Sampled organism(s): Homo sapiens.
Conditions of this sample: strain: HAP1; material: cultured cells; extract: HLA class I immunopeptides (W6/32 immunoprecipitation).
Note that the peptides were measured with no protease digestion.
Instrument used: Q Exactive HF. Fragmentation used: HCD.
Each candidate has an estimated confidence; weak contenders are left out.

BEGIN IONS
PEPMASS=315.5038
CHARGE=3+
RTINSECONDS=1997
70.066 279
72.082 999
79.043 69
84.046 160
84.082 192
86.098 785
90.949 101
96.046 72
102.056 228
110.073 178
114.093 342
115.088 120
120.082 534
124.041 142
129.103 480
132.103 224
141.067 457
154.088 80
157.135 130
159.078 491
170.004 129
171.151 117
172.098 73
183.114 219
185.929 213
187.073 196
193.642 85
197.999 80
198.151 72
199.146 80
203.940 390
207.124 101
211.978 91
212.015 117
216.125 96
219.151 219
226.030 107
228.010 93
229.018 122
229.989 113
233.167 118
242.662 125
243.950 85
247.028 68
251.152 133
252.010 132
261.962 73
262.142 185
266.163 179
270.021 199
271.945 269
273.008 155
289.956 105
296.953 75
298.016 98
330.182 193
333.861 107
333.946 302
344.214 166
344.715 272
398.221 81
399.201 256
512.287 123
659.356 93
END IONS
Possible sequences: {"GEVFIHKD": "99%"}
Modified residues: none; Calculated mass: 943.4763 Da; Bonds covered: 5 of 7; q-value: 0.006; Taxon: Homo sapiens; Neutral mass: 943.490 Da
Ion assignments: 72.08: imm(V), 86.10: imm(L/I), 120.08: imm(F), 159.08: a2, 399.20: y3, 102.06: imm(E), 187.07: b2, 330.18: y5^2, 84.08: imm(K-17), 262.14: y2, 110.07: imm(H), 84.05: imm(E-18), 512.29: y4, 659.36: y5, 398.22: int. FIH